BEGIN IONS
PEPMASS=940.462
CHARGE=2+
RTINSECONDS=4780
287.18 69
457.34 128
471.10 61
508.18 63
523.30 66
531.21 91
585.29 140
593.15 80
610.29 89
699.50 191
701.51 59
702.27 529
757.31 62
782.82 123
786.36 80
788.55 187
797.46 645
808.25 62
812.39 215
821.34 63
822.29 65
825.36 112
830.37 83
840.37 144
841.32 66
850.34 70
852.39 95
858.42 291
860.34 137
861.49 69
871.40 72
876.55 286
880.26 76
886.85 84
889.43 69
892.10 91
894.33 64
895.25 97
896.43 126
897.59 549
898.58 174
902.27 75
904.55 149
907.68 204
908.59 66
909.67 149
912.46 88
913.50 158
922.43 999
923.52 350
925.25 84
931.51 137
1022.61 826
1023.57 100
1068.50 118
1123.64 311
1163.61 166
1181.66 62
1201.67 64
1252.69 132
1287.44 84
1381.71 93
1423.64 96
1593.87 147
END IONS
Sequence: TGQPDEETPLLNGAGPGAR
ID confidence: 0.99
Also possible: n/a
PTMs: none | Calculated monoisotopic mass: 1878.9072 Da | Cleavages seen: 9 of 18 | Protein's organism: Mus musculus | Neutral mass: 1878.909 Da
Ions assigned: {"y5": 457.34, "y7 +GA": 585.29, "y8 +N": 699.50, "y9 +L": 812.39, "y11 +PL": 1022.61, "y12 +T": 1123.64, "y13 +E": 1252.69, "y14 +E": 1381.71, "y16 +PD": 1593.87, "y16++": 797.46, "b3 +TGQ": 287.18, "b7": 757.31, "b8 +T": 858.42, "b10 +PL": 1068.50, "b11 +L": 1181.66, "b14 +NGA": 1423.64, "y16-H2O++": 788.55, "b6-H2O": 610.29, "b8-H2O": 840.37, "b11-H2O": 1163.61, "a5": 471.10, "a8": 830.37, "prec-H2O++": 931.51, "y11 iso1": 1023.57}

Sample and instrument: Material from Mus musculus was analysed. Conditions of this sample: strain: NIH3T3; material: cell lysate; extract: biotinylated 20(S)-hydroxycholesterol probe pulldown; method: TMT6plex labelling, real-time search. The proteins had been digested by trypsin. Fragmentation = CID. Expect fragment mass errors of up to 0.5 m/z.